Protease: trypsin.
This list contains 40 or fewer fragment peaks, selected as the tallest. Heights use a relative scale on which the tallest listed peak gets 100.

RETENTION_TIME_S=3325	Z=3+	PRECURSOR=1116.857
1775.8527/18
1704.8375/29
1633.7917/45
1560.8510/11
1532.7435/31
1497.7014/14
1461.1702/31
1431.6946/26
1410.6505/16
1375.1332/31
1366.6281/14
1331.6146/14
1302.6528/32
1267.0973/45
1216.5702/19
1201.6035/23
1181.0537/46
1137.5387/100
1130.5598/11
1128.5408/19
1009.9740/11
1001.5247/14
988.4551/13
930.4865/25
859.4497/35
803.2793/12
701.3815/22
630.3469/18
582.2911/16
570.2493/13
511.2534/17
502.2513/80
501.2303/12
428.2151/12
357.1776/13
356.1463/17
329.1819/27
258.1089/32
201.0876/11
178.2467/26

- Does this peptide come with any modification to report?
  Nope.

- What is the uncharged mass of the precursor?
  3347.549 Da, the result of (m/z minus 1.00728) times 3.

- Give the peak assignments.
  201.0876: b2, 258.1089: b3, 329.1819: a4, 356.1463: int PEE, 357.1776: b4, 428.2151: b5, 502.2513: y4, 511.2534: b6-H2O, 570.2493: int PASNEA, 582.2911: b7-H2O, 630.3469: y5, 701.3815: y6, 859.4497: y8, 930.4865: y9, 988.4551: b11, 1001.5247: y10, 1009.9740: y20²⁺, 1128.5408: y23-H2O²⁺, 1130.5598: y11, 1137.5387: y23²⁺, 1181.0537: y24²⁺, 1201.6035: y12, 1216.5702: y25²⁺, 1267.0973: y26²⁺, 1302.6528: y13, 1331.6146: y27²⁺, 1366.6281: y28-NH3²⁺, 1375.1332: y28²⁺, 1410.6505: y29²⁺, 1431.6946: y14, 1461.1702: y30²⁺, 1532.7435: y15, 1633.7917: y16, 1704.8375: y17, 1775.8527: y18

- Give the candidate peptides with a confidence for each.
  AEGVATASETASPASNEAATTETAEAASAAKPEEK (very high)

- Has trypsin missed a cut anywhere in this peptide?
  No missed sites.

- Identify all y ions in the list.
  y4, y5, y6, y8, y9, y10, y11, y12, y13, y14, y15, y16, y17, y18, y20, y23, y24, y25, y26, y27, y28, y29 and y30.

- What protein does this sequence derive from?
  Endo-beta-N-acetylglucosaminidase (strH_1, A0A4J2DUN2), residues 81 to 115; it is shared, with other genes numbering 2.